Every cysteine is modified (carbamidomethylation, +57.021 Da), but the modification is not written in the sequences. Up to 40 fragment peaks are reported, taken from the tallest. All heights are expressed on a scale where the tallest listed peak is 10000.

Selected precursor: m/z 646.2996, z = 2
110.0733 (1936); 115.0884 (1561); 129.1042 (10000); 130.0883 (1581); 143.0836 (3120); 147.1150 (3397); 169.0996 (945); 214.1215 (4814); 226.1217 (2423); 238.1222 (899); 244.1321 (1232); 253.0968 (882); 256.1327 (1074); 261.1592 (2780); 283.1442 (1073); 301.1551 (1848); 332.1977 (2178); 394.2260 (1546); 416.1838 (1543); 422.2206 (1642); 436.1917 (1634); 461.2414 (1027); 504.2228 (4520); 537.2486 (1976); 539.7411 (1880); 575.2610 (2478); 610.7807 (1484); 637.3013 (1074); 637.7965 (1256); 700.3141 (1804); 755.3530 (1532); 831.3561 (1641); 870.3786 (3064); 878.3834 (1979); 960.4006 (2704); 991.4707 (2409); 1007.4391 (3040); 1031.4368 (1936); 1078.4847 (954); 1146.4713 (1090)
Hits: {"AAAAHDYMEANK": 0.99}
Modified residues: none
Elemental formula: C54H82N16O19S
Theoretical neutral mass: 1290.5663 Da
Precursor error: +14.2 ppm
Share of listed intensity explained: 79%
Backbone bonds with an ion: 11 of 11
Observed mass: 1290.585 Da
Order taken from the database: none
Fragment assignments:
  110.0733 imm. H
  115.0884 a(2)
  129.1042 y(1)-H2O
  130.0883 y(1)-NH3
  143.0836 b(2)
  147.1150 y(1)
  214.1215 b(3)
  244.1321 y(2)-NH3
  253.0968 int HD
  261.1592 y(2)
  332.1977 y(3)
  394.2260 a(5)
  416.1838 b(8)^2+
  422.2206 b(5)
  461.2414 y(4)
  504.2228 y(8)^2+
  537.2486 b(6)
  539.7411 y(9)^2+
  575.2610 y(10)^2+
  610.7807 y(11)^2+
  700.3141 b(7)
  755.3530 y(6)
  831.3561 b(8)
  870.3786 y(7)
  960.4006 b(9)
  1007.4391 y(8)
  1031.4368 b(10)
  1078.4847 y(9)

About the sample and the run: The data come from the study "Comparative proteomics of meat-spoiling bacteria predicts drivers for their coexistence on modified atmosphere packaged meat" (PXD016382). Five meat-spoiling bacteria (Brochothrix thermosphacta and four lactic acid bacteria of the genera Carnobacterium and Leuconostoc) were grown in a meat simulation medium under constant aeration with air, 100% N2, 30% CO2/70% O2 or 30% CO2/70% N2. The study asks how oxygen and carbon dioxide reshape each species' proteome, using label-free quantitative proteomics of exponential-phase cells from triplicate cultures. The sample: material: bacterial cells; medium: meat simulation medium; time: exponential growth phase. Digestion protease: trypsin. Instrument: Q Exactive HF-X (fragmentation by HCD).